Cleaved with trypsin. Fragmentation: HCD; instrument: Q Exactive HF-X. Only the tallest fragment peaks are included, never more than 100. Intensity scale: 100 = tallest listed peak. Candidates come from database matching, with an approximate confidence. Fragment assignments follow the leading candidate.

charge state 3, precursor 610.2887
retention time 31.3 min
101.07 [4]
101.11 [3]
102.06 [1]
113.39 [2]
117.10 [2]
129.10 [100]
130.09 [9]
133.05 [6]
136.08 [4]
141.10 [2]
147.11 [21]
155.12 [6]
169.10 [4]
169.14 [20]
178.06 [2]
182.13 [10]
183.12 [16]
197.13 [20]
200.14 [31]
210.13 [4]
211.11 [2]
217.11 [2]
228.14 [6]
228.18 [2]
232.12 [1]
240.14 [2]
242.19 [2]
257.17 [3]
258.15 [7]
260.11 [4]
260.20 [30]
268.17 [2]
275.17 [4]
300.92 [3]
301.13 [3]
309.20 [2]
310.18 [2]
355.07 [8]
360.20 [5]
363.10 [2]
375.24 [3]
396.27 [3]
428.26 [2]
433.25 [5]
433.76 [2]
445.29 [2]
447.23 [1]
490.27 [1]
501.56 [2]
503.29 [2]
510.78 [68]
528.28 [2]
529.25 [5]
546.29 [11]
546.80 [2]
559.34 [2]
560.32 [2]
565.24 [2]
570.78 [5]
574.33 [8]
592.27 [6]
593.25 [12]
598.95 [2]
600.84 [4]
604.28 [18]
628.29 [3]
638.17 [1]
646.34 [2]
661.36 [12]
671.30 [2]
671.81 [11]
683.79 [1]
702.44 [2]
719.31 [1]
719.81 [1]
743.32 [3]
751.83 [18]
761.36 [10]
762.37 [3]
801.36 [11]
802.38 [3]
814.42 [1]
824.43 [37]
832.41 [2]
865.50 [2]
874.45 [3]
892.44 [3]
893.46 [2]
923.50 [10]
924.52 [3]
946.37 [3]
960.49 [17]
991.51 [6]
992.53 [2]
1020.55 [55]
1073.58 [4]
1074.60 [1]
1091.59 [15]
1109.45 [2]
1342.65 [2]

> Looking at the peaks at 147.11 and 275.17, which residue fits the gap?
Between the peaks lies a gap of 128.06, matching glutamine (Q), for which the residue mass is 128.06.

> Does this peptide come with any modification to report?
Yes, it has carbamidomethylation on C4 and carbamidomethylation on C7.

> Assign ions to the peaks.
101.07	a1
101.11	imm. K
102.06	imm. E
129.10	y1-H2O
130.09	y1-NH3
133.05	imm. C(cam)
136.08	imm. Y
147.11	y1
200.14	a2
210.13	b2-H2O
211.11	b2-NH3
228.14	b2
257.17	y2-H2O
258.15	y2-NH3
275.17	y2
309.20	b3-H2O
310.18	b3-NH3
363.10	int C(+57.02)SD
428.26	y4-NH3
433.25	y7²⁺
445.29	y4
570.78	y9²⁺
574.33	y5
604.28	parent-H2O³⁺
628.29	y10²⁺
671.81	y11²⁺
683.79	b11-H2O²⁺
719.31	b12-H2O²⁺
719.81	b12-H2O²⁺ M+1
743.32	y12-NH3²⁺
751.83	y12²⁺
801.36	y13²⁺

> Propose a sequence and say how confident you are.
QVVC(+57.02)SDC(+57.02)DYKEAVQK, 99%

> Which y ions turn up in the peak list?
y1, y2, y4, y5, y7, y9, y10, y11, y12 and y13.

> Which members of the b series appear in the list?
b2.

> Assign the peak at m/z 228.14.
m/z: 228.14 | Ion: b2 | Description: the first 2 residues (QV), charge 1+